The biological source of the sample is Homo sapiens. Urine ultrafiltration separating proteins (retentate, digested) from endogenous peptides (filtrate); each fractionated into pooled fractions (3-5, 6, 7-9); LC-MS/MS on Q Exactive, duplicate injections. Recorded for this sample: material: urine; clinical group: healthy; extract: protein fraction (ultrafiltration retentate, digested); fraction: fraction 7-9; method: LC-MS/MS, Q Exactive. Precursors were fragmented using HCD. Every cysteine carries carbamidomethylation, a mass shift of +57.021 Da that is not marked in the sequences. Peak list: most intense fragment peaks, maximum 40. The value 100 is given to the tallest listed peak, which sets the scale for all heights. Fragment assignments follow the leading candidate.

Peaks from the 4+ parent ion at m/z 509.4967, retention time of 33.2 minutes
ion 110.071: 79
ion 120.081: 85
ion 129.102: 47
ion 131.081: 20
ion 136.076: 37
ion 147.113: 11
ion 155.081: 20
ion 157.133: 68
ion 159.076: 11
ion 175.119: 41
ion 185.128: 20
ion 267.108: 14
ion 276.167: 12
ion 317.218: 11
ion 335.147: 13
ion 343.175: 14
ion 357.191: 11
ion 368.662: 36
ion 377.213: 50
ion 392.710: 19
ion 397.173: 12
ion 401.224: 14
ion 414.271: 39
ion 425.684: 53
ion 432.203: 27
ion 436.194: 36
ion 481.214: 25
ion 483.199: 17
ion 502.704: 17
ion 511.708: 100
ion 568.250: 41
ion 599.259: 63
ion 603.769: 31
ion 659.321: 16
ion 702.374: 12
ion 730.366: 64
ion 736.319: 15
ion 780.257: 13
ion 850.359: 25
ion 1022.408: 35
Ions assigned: 110.071 -> imm(H); 120.081 -> imm(F); 136.076 -> imm(Y); 157.133 -> AL-28 internal; 175.119 -> y1; 185.128 -> AL internal; 335.147 -> y2; 368.662 -> y5^2; 397.173 -> y6^2; 425.684 -> y7^2; 432.203 -> b3; 436.194 -> y3; 483.199 -> y8^2; 502.704 -> y9-18^2; 511.708 -> y9^2; 568.250 -> y10^2; 599.259 -> y4; 603.769 -> y11^2; 702.374 -> a6; 730.366 -> b6; 736.319 -> y5; 850.359 -> y7; 1022.408 -> y9
Putative peptide: FFHLNAVALGDGGHYTCR (confidence 0.99)
Calculated mass: 2033.9530 Da | Error: +2.3 ppm | Explained intensity: 73% | Organism: Homo sapiens | Measured neutral mass: 2033.958 Da | Stretches of unproven order: F1-H3, L4-A6